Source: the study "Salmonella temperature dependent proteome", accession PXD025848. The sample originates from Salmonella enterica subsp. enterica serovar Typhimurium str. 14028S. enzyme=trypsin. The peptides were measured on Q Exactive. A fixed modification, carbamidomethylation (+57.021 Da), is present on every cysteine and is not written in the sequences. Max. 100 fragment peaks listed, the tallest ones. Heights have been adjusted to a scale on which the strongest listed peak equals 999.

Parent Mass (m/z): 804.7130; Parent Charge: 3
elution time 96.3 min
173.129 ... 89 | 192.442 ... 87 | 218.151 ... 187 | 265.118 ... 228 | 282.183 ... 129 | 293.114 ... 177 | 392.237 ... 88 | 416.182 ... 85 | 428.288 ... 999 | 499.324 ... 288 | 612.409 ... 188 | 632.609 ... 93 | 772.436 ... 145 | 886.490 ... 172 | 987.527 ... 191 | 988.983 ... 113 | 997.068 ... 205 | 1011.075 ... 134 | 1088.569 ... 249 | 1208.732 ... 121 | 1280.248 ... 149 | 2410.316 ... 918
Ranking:
  YEGQDIVSNASCTTNCLAPLAK (probable, 90%)
PTMs: only the fixed ones; Formula: C100H162N28O37S2; Monoisotopic mass: 2411.1097 Da; Measured neutral mass: 2411.117 Da; Order taken from the database: Y1-E2, G3-C12, P19-L20, A21-K22
Annotated peaks: 218.151 is y2 | 428.288 is y4 | 499.324 is y5 | 612.409 is y6 | 772.436 is y7 | 886.490 is y8 | 987.527 is y9 | 1088.569 is y10 | 293.114 is b2 | 265.118 is a2 | 282.183 is internal LAP